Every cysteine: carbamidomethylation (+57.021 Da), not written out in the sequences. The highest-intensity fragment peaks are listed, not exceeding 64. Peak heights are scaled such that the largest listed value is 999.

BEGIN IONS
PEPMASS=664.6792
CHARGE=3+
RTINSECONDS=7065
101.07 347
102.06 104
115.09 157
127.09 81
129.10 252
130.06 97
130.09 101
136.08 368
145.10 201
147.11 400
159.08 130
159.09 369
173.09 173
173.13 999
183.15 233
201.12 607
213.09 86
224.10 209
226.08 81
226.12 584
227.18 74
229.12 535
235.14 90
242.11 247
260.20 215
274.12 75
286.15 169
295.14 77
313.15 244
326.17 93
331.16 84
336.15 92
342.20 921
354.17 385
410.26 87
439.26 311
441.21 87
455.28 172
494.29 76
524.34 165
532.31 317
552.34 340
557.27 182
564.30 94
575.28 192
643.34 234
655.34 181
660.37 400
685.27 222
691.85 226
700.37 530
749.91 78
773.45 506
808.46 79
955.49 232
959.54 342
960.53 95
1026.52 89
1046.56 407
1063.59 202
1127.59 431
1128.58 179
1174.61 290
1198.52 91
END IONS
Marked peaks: 147.11 (y_1), 260.20 (y_2), 532.31 (y_5), 660.37 (y_6), 773.45 (y_7), 959.54 (y_8), 1046.56 (y_9), 1174.61 (y_10), 700.37 (y_12^2+), 749.91 (y_13^2+), 159.08 (b_2), 331.16 (b_4), 129.10 (y_1-18), 130.09 (y_1-17), 201.12 (y_4-17^2+), 643.34 (y_6-17), 691.85 (y_12-17^2+), 242.11 (b_3-18), 313.15 (b_4-18), 575.28 (b_6-18), 354.17 (internal PQQ), 441.21 (internal PQQS), 101.07 (immonium Q), 136.08 (immonium Y), 159.09 (immonium W)
Peptide: GTTAYVPQQSWIQNGTIK [firm, 99%]
Modified residues: none
Molecular formula: C89H138N24O28
Calculated mass: 1991.0112 Da
Error: +2.3 ppm
Intensity explained: 47%
Protein match: ATP-binding cassette sub-family C member 2 (ABCC2, Q92887)
Position in protein: 699-716
Observed mass: 1991.016 Da
Stretches of unproven order: G1-T2, T3-A4, P7-Q8, N14-T16

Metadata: This one is from Homo sapiens. The sample: method: Q Exactive, LC-MS/MS. Proteolytic enzyme: trypsin. Spectra were acquired by HCD fragmentation.